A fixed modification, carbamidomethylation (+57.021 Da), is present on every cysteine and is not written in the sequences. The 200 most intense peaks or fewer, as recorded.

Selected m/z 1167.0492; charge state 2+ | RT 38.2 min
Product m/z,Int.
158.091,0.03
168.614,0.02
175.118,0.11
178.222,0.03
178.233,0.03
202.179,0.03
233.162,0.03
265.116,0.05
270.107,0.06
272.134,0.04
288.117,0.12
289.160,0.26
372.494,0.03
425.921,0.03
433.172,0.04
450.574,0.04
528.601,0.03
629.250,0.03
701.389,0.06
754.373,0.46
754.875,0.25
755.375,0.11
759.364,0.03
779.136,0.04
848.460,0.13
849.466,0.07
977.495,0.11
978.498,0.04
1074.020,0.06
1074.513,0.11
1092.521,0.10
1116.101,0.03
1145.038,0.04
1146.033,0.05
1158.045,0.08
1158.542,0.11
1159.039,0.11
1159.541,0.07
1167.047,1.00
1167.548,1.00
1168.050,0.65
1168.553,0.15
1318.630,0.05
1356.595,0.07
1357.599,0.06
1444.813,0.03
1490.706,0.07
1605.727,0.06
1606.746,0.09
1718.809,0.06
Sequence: GETYFIDATSRDEFGLIENR [90%]
Modifications: none
Share of listed intensity explained: 90%
Backbone bonds with an ion: 9 of 19
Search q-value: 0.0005
Protein's organism: Flavobacterium johnsoniae
Peak labels:
- precursor 2+, 1167.047
- precursor 2+ 13C, 1167.548
- precursor 2+ 13C2, 1168.050
- y13 2+, 754.373
- y2, 289.160
- y13 2+ 13C, 754.875
- precursor 2+ 13C3, 1168.553
- y7, 848.460
- b3, 288.117
- y8, 977.495
- y1, 175.118
- precursor-H2O 2+ 13C2, 1159.039
- y9-H2O, 1074.513
- precursor-H2O 2+ 13C, 1158.542
- y13 2+ 13C2, 755.375
- y9, 1092.521
- precursor-H2O 2+, 1158.045
- precursor-H2O 2+ 13C3, 1159.541
- y7 13C, 849.466
- y13-NH3, 1490.706
- b12, 1356.595
- b12 13C, 1357.599
- y15-NH3, 1718.809
- y6, 701.389
- y14-NH3, 1605.727
- b3-H2O, 270.107
- y18 2+, 1074.020
- int. TY, 265.116
- y11-NH3, 1318.630
- b4-H2O, 433.172
- y2-NH3, 272.134
- y8 13C, 978.498
- y1-NH3, 158.091

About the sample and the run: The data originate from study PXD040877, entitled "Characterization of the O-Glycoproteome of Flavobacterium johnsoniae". Source species: Flavobacterium johnsoniae UW101. Recorded for this sample: strain: UW101; material: soluble fraction; extract: SDS-PAGE gel bands, trypsin digest. Proteins were cut into peptides with trypsin. Data acquired on Orbitrap Fusion Lumos.